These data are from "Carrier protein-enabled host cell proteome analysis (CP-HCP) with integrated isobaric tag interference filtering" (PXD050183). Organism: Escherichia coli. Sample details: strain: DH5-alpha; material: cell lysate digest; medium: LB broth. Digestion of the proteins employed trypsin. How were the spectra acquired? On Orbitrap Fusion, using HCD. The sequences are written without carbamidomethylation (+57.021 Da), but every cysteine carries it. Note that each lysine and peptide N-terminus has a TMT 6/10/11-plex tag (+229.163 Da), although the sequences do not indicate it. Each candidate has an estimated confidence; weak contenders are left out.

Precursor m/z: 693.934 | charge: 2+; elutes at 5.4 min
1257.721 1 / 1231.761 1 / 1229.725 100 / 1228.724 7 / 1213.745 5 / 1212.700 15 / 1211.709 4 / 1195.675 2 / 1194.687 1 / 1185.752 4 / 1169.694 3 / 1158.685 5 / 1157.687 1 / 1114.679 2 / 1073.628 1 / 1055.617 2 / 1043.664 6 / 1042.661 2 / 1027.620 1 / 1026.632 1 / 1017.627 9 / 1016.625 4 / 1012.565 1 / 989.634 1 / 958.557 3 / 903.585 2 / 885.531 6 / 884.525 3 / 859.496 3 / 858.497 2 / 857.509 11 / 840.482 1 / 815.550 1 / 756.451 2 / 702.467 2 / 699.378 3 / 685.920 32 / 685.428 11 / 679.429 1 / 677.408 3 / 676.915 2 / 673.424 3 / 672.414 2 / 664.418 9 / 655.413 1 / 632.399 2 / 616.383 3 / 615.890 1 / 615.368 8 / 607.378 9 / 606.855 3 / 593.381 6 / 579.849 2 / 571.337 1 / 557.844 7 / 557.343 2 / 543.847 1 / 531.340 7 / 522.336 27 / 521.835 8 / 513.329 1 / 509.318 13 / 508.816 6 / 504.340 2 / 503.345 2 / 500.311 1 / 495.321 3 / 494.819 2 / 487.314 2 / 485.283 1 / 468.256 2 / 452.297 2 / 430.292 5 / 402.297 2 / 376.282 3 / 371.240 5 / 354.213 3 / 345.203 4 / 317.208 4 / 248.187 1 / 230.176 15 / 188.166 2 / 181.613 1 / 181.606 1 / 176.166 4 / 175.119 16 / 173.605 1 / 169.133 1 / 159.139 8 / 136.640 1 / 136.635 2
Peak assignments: 175.119: y1 | 371.240: y3 | 485.283: y4 | 1042.661: y7 | 521.835: y7 2+ | 345.203: b1 | 702.467: b2 | 815.550: b3 | 1016.625: b5 | 508.816: b5 2+ | 557.343: b6 2+ | 354.213: y3-NH3 | 468.256: y4-NH3 | 513.329: y7-NH3 2+ | 685.428: b2-NH3 | 885.531: b4-NH3 | 500.311: b5-NH3 2+ | 317.208: a1
Best match: DKLSNPVR (almost certain)
Formula: C55[13C]8H109N15[15N]2O17 | Calculated monoisotopic mass: 1385.8396 Da | Explained intensity: 16% | Cleavages seen: 7 of 7 | Observed mass: 1385.853 Da | Residues the ladder does not order: none